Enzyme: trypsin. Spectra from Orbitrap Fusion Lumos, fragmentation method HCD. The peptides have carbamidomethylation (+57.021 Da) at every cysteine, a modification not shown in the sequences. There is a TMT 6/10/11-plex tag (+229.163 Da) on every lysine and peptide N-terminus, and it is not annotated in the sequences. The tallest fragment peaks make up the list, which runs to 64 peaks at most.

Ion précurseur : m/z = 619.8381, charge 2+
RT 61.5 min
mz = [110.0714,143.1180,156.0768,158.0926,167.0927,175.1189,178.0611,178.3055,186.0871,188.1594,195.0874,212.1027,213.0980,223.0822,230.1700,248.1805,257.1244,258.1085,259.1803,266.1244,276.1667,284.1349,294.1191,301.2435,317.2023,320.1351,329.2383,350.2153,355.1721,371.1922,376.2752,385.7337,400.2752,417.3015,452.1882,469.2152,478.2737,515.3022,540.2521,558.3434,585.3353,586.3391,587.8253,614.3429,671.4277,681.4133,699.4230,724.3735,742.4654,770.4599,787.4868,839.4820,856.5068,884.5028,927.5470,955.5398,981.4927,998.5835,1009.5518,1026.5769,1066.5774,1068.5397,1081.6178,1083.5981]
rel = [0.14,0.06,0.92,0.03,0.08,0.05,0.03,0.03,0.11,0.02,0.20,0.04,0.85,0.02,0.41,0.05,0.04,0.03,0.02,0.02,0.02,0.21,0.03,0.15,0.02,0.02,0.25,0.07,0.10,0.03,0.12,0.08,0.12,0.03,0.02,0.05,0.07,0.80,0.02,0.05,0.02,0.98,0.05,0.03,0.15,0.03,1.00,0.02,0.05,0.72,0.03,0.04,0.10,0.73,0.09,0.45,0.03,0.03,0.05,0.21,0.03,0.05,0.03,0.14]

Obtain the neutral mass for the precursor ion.
Neutral mass: 1237.662 Da; formula: (m/z − 1.00728) × 2.

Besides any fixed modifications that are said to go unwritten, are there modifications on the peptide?
No, there is none to report.

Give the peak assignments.
- y1 +H, 156.08
- y2 +G, 213.10
- y3 +A, 284.13
- y4 +A, 355.17
- y5 +N, 469.22
- y6 +A, 540.25
- y8 +AL, 724.37
- b1 +V, 329.24
- b2 +A, 400.28
- b3 +D, 515.30
- b4 +A, 586.34
- b5 +L, 699.42
- b6 +A, 770.46
- b7 +N, 884.50
- b8 +A, 955.54
- b9 +A, 1026.58
- b10 +G, 1083.60
- y2-H2O, 195.09
- y3-H2O, 266.12
- y5-NH3, 452.19
- b5-H2O, 681.41
- b9-NH3, 1009.55
- b10-NH3, 1066.58
- a1, 301.24
- a4, 558.34
- a5, 671.43
- a6, 742.47
- a7, 856.51
- a8, 927.55
- a9, 998.58
- internal AN-CO, 158.09
- internal AN, 186.09
- internal ANA, 257.12
- internal ADA, 258.11
- internal ADAL, 371.19
- Imm-H, 110.07
- whole tag, 230.17

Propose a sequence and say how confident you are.
  VADALANAAGH	99%